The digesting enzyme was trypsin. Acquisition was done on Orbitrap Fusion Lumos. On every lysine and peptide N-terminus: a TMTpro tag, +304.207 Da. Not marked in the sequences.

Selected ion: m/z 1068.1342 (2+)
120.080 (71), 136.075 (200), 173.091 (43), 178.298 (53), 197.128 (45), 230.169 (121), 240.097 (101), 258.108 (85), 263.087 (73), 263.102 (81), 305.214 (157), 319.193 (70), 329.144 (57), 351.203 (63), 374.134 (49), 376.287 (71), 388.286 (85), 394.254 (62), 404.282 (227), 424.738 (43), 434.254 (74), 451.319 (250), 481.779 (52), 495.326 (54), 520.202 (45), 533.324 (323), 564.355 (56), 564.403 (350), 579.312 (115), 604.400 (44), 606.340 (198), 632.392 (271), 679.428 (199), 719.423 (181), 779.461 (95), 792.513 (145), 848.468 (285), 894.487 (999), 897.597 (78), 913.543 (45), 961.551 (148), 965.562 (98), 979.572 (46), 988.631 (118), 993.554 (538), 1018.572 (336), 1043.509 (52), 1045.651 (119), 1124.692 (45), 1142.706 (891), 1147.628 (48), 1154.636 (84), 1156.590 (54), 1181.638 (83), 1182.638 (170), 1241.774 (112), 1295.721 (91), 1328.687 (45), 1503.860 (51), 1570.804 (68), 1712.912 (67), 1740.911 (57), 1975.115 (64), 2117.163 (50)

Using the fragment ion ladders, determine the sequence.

A precursor at m/z 1068.1342 with charge 2+ means a neutral mass of 2134.254 Da.

Reading from the C-terminal end, the y series starts at water plus a proton (19.018):
y1 451.319: +432.301 = K(+304.21)
y2 564.403: +113.084 = L/I
y3 679.428: +115.025 = D
y4 792.513: +113.085 = L/I
y6 988.631: +196.118 = a gap, perhaps P + V
y7 1045.651: +57.020 = G
y8 1142.706: +97.055 = P
y9 1241.774: +99.068 = V
y11 1503.860: +262.086 = a gap, perhaps D + F, or M + M
Last y ion to whole peptide (MH+): 631.40 = a gap (residues unknown)

b ions read from the N-terminal end; the starting point is a proton (1.007):
b1 404.282: +403.275 = V with the terminal +304.21
b2 533.324: +129.042 = E
b3 632.392: +99.068 = V
b4 779.461: +147.069 = F
b5 894.487: +115.026 = D
b6 993.554: +99.067 = V
b8 1147.628: +154.074 = a gap, perhaps G + P

Sequence with mass gaps: VEVFDVPG<gap 196.118>LDLK. L = Leu or Ile.

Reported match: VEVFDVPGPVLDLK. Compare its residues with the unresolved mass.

Gap 196.118 -> PV (196.121)
Calculated mass 2134.253 Da; observed 2134.254 Da.

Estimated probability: 99%
What each peak is: b5 894.487; y8 1142.706; b6 993.554; y2 564.403; b2 533.324; b3 632.392; y1 451.319; b1 404.282; y3 679.428; whole tag 305.214; y4 792.513; y7 1045.651; y6 988.631; int(PGPVLD) 579.312; y9 1241.774; a6 965.562; b4 779.461; int(FD) 263.102; a1 376.287; immonium F 120.080; int(VPGP) 351.203; y11 1503.860; b8 1147.628; y8-H2O 1124.692; int(VP) 197.128; a3 604.400